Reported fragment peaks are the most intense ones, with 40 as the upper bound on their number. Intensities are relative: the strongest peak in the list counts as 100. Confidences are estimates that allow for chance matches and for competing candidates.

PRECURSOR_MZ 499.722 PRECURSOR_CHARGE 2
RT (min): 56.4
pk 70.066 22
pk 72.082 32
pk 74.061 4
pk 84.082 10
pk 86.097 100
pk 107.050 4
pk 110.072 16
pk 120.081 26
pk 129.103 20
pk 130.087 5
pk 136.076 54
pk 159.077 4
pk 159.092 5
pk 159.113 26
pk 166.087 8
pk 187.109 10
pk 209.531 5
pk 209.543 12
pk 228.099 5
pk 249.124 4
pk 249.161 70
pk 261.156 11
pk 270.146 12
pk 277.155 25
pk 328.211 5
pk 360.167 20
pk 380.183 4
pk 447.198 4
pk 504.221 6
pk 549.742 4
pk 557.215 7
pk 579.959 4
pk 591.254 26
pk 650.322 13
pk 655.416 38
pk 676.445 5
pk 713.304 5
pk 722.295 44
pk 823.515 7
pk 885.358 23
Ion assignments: 166.09 (y1) | 360.17 (y3) | 447.20 (y4) | 504.22 (y5) | 591.25 (y6) | 722.30 (y7) | 885.36 (y8) | 277.16 (b2) | 249.16 (a2) | 86.10 (imm(L/I)) | 110.07 (imm(H)) | 120.08 (imm(F)) | 136.08 (imm(Y))
Likeliest peptide: IYMSGSHGF (prob. 99%)
Elemental formula: C45H63N11O13S
Calculated monoisotopic mass: 997.4328 Da
Bonds covered: 7 of 8
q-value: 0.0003
Species: Homo sapiens
Neutral mass: 997.429 Da
Order taken from the database: H7-G8

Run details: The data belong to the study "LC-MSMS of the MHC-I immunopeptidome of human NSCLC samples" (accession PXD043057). The sample was obtained from Homo sapiens. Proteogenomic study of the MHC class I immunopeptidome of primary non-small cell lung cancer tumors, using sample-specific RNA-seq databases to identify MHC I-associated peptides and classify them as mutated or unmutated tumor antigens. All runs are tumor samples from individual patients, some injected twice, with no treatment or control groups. Sample conditions: material: lung tumor tissue; clinical group: non-small cell lung carcinoma; extract: MHC class I immunoprecipitation (W6/32), eluted peptides. Prep note: protease digestion skipped. Spectrometer: orbitrap.